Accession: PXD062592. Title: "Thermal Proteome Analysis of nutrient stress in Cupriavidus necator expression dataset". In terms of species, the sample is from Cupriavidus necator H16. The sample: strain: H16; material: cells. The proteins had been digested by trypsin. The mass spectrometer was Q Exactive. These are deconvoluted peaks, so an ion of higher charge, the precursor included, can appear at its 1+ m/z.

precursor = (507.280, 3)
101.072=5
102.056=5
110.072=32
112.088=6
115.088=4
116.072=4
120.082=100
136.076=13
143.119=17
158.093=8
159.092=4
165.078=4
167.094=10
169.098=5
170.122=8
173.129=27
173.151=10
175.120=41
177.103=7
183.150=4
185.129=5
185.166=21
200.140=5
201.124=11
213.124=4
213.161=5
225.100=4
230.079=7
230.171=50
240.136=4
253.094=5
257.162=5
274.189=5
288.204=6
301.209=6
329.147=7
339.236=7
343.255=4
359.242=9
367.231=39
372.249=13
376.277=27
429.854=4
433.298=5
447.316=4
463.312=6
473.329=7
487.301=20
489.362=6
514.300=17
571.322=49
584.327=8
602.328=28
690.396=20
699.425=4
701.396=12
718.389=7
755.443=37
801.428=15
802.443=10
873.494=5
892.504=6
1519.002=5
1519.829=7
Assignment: (+229.16)-HFGFTVDNVVR (almost certain)
Intensity explained: 63%
Taxon: Cupriavidus necator
Observed mass: 1518.818 Da
Labelled peaks: immonium F at 120.082, tag ion at 230.171, b3 at 571.322, y1 at 175.120, b1 at 367.231, immonium H at 110.072, y5 at 602.328, internal-TV-CO at 173.129, y4 at 487.301, a4 at 690.396, b2 at 514.300, b5-H2O at 801.428, y6 at 701.396, internal-TV at 201.124, y7 at 802.443, y1-NH3 at 158.093, a1 at 339.236, internal-VDN at 329.147, b4 at 718.389, precursor at 1519.829, internal-DN at 230.079, immonium R-NH3 at 112.088, y2-NH3 at 257.162, y2 at 274.189